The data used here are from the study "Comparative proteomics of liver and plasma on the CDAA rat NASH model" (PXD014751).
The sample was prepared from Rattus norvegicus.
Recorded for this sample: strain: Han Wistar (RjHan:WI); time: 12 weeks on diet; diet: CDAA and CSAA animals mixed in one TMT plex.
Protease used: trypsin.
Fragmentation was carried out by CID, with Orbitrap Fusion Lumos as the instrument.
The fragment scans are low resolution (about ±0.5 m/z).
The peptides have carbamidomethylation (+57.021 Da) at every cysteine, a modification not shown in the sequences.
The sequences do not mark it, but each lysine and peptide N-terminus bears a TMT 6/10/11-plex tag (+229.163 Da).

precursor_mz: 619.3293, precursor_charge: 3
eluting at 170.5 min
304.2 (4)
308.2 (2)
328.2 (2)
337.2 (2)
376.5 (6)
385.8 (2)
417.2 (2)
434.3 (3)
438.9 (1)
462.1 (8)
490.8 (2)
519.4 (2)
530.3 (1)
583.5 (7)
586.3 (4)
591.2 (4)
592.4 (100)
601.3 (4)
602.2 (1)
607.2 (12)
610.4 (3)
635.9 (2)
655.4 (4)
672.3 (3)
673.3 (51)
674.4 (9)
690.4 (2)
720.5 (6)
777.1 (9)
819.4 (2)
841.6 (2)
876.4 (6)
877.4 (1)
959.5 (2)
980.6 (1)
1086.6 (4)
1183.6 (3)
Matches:
- ENLSPPLGECLLER (prob. 99%)
Modifications: only the fixed ones
Formula: C77[13C]4H135N20[15N]O26S
Error: -2.8 ppm
Intensity explained: 80%
Bond coverage: 10 of 13
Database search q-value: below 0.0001
Species: Rattus norvegicus
Neutral mass: 1854.966 Da
Residues the ladder does not order: E1-L3, C10-L11
Fragment matches: y2 304.2, y3 417.2, y5 690.4, y7 876.4, y9 1086.6, y10 1183.6, y10(2+) 592.4, y11(2+) 635.9, b3 586.3, b4 673.3, b6(2+) 434.3, b7 980.6, b7(2+) 490.8, b8(2+) 519.4, b11(2+) 720.5, b12(2+) 777.1, b13(2+) 841.6, y5-H2O 672.3, y10-H2O(2+) 583.5, b4+i 674.4, y7+i 877.4